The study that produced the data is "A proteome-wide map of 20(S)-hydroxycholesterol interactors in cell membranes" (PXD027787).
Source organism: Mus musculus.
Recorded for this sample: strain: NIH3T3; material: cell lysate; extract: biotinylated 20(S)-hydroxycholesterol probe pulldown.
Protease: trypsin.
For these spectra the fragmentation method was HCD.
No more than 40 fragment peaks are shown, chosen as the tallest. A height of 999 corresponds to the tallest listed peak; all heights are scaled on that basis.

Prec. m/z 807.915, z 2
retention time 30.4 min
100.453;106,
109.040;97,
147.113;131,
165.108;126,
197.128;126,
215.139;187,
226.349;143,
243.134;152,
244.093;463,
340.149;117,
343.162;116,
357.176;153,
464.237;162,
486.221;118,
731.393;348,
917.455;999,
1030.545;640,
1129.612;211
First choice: EIDQVLGEGPITSEK, high, 99%
Matched intensity: 86%
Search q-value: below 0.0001
Protein match: Cytochrome P450 20A1 (Cyp20a1, Q8BKE6)
Position in protein: 305-319
Organism: Mus musculus
Stretches of unproven order: E1-I2, D3-Q4, G7-E8, G9-I11, T12-E14
Peak assignments:
mz,ion
147.113,y1
215.139,a2
243.134,b2
244.093,DQ internal
340.149,b3-H2O
343.162,DQV internal
357.176,IDQ internal
464.237,y4
486.221,b4
731.393,y7
917.455,y9
1030.545,y10
1129.612,y11